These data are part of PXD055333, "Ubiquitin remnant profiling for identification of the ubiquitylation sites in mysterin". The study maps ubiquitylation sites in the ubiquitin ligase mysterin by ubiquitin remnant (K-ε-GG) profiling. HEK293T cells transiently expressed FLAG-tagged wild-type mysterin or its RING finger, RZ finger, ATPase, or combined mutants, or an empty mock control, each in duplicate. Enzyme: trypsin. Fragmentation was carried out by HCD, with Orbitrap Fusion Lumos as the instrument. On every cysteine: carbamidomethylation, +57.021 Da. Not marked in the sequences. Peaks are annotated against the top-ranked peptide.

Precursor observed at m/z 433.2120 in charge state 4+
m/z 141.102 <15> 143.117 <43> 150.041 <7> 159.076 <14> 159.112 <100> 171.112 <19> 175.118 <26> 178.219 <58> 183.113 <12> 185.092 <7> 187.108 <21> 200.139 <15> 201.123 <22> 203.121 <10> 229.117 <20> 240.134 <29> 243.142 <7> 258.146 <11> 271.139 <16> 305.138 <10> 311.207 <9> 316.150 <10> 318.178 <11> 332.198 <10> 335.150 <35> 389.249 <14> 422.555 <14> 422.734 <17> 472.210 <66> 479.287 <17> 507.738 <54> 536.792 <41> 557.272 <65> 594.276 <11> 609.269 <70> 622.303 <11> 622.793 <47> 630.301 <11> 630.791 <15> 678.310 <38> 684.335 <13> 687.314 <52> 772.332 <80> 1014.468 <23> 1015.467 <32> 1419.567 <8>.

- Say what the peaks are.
  159.112: int(SV-CO), 772.332: y5, 609.269: y4, 472.210: y3, 557.272: y7^2, 507.738: y6^2, 687.314: y9^2, 622.793: y8^2, 143.117: a2, 678.310: y9-H2O^2, 335.150: y2, 240.134: b3-H2O, 175.118: y1, 1014.468: y6, 201.123: int(VE-CO), 187.108: int(SV), 229.117: int(VE), 171.112: b2, 159.076: int(AS), 258.146: b3, 305.138: y4^2, 316.150: int(SVE)

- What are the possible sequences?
  * VASVEMVK[+114.0429]YHHCR - near certain

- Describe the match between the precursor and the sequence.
  Calculated m/z: 433.2120; error: 0.0 ppm.